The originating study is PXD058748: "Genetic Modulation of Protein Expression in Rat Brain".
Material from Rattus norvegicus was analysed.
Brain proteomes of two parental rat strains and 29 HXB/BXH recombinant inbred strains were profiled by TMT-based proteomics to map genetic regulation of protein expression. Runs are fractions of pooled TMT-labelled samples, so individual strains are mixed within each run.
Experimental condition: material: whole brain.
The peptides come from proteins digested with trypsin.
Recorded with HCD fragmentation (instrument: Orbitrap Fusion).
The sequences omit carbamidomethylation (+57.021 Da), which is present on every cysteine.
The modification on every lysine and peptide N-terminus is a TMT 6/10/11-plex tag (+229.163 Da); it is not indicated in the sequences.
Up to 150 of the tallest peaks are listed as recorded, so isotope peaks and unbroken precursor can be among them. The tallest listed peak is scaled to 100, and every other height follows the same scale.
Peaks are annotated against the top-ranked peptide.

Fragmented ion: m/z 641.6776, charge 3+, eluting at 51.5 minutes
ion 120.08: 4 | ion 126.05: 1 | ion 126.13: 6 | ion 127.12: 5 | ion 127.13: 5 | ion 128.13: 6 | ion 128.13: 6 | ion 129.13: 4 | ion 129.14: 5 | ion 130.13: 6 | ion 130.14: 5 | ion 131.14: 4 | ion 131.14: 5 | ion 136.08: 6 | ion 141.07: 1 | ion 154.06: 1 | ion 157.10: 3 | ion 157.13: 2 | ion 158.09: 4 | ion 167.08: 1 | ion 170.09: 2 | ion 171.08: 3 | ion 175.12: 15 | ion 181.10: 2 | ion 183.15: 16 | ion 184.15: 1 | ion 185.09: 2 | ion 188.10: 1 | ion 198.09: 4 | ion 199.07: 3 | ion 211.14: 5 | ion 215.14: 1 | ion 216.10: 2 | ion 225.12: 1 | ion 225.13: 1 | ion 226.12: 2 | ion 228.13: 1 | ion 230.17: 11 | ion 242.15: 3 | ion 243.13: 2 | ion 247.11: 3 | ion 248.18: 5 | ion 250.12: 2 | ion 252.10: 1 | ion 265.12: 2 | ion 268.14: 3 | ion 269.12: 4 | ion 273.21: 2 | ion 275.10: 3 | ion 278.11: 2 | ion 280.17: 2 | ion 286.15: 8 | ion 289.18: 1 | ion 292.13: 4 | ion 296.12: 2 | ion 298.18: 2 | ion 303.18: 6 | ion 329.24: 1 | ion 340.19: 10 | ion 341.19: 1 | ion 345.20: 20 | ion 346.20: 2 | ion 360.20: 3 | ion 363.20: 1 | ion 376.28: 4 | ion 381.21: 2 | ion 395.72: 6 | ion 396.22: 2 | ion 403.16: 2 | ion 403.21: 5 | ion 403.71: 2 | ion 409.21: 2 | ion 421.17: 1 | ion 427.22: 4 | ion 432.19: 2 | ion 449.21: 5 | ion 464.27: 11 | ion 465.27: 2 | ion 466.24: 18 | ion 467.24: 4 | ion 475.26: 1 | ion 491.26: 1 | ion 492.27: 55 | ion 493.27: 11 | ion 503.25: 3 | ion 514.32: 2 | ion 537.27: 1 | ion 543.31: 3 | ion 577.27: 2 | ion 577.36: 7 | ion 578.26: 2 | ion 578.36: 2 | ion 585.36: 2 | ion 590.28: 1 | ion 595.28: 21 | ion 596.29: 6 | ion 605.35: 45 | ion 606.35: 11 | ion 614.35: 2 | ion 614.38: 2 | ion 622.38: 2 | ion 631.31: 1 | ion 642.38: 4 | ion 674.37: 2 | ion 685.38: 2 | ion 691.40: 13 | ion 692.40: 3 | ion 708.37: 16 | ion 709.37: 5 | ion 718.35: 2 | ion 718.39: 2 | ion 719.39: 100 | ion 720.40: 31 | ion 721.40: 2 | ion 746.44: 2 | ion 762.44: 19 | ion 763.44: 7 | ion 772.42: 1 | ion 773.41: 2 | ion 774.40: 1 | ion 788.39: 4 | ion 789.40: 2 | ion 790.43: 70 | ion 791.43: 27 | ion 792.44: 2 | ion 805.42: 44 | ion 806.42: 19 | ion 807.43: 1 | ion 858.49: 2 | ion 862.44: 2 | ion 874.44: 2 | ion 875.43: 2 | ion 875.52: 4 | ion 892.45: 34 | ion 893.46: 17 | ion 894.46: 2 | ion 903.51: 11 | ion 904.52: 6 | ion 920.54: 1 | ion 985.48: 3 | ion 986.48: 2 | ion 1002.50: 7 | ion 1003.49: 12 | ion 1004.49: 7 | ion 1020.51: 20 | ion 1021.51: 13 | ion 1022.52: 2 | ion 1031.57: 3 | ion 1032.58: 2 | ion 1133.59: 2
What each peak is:
120.08,immonium F
126.13,tag reporter
127.12,tag reporter
127.13,tag reporter
128.13,tag reporter
128.13,tag reporter
129.13,tag reporter
129.14,tag reporter
130.13,tag reporter
130.14,tag reporter
131.14,tag reporter
131.14,tag reporter
136.08,immonium Y
157.10,int SP-CO
158.09,y1-NH3
167.08,int SP-H2O
175.12,y1
183.15,int PI-CO
184.15,int PI-CO M+1
185.09,int SP
188.10,int QS-CO
198.09,int QS-H2O
211.14,int PI
215.14,int IE-CO
216.10,int QS
225.12,int IE-H2O
228.13,int LN
230.17,intact tag
242.15,int LQ
243.13,int IE
280.17,int SPI-H2O
286.15,y2-NH3
292.13,int YQ
298.18,int SPI
303.18,y2
340.19,int PIE
341.19,int PIE M+1
345.20,b1
346.20,b1 M+1
403.16,int EYQ-H2O
403.21,y6 2+
403.71,y6 2+ M+1
421.17,int EYQ
427.22,int SPIE
449.21,y3-NH3
464.27,a2
465.27,a2 M+1
466.24,y3
467.24,y3 M+1
492.27,b2
493.27,b2 M+1
503.25,int PIEY
577.27,y4-H2O
577.36,a3
578.26,y4-NH3
578.36,a3 M+1
595.28,y4
596.29,y4 M+1
605.35,b3
606.35,b3 M+1
631.31,int PIEYQ
691.40,a4
692.40,a4 M+1
708.37,y5
709.37,y5 M+1
719.39,b4
720.40,b4 M+1
721.40,b4 M+2
762.44,a5
763.44,a5 M+1
772.42,b5-H2O
773.41,b5-NH3
774.40,b5-NH3 M+1
788.39,y6-NH3
789.40,y6-NH3 M+1
790.43,b5
791.43,b5 M+1
792.44,b5 M+2
805.42,y6
806.42,y6 M+1
807.43,y6 M+2
874.44,y7-H2O
875.43,y7-NH3
875.52,a6
892.45,y7
893.46,y7 M+1
894.46,y7 M+2
903.51,b6
904.52,b6 M+1
1002.50,y8-H2O
1003.49,y8-NH3
1004.49,y8-NH3 M+1
1020.51,y8
1021.51,y8 M+1
1022.52,y8 M+2
1031.57,b7
1032.58,b7 M+1
1133.59,y9
Possible identities:
* DFLNALQSPIEYQR | very high
Chemical formula: C84[13C]4H136N21[15N]O26; Calculated monoisotopic mass: 1922.0101 Da; Mass error: +0.5 ppm; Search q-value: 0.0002; Measured neutral mass: 1922.011 Da